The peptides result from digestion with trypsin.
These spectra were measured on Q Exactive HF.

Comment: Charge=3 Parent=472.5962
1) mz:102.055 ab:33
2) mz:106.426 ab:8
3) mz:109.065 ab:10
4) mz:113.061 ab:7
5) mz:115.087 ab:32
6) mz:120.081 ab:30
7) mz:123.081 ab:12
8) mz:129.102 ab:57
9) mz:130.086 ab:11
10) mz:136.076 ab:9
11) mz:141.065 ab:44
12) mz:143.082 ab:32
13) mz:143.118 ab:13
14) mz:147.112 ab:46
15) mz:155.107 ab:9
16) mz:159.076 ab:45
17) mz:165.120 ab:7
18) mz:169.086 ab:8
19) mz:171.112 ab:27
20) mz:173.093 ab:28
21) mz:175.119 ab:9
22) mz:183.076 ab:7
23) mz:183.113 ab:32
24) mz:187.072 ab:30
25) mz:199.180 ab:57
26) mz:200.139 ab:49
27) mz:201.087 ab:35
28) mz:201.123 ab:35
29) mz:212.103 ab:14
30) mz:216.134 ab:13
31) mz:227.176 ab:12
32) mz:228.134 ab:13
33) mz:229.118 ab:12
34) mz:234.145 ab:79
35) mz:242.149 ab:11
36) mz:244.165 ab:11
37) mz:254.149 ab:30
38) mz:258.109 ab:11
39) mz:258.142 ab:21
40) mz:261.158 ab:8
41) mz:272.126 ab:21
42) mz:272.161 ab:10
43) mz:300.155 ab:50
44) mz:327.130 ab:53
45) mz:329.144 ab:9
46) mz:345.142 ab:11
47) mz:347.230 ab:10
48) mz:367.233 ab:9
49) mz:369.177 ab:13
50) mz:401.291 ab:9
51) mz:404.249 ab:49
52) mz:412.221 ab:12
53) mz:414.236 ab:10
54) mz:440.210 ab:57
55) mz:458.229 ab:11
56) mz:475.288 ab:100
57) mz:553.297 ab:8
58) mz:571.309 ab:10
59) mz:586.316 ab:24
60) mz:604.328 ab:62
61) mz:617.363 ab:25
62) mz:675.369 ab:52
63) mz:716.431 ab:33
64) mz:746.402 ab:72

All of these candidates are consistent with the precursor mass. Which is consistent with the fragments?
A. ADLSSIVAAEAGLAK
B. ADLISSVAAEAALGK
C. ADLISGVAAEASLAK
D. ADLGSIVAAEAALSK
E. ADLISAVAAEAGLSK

Option: E; peptide: ADLISAVAAEAGLSK. Ion types: b and y; matched: 3 for A, 3 for B, 3 for C, 5 for D and 11 for E.

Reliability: 99%
Labelled peaks: 475.288 is y5, 234.145 is y2, 746.402 is y8, 604.328 is y6, 199.180 is internal LI-CO, 129.102 is y1-H2O, 675.369 is y7, 300.155 is b3, 404.249 is y4, 147.112 is y1, 159.076 is a2, 201.123 is internal IS, 201.087 is internal AE, 102.055 is immonium E, 143.082 is internal AA, 115.087 is internal AA-CO, 183.113 is internal IS-H2O, 187.072 is b2, 173.093 is internal AE-CO, 171.112 is internal AV, 586.316 is y6-H2O, 272.126 is internal AAE, 258.142 is internal SAV, 143.118 is internal AV-CO, 216.134 is y2-H2O, 229.118 is internal DL, 227.176 is internal LI, 258.109 is internal EAG, 242.149 is internal AVA, 130.086 is y1-NH3, 272.161 is a3, 571.309 is b6, 414.236 is y9-H2O(2+), 347.230 is y3, 329.144 is internal AEAG, 553.297 is b6-H2O, 183.076 is internal AE-H2O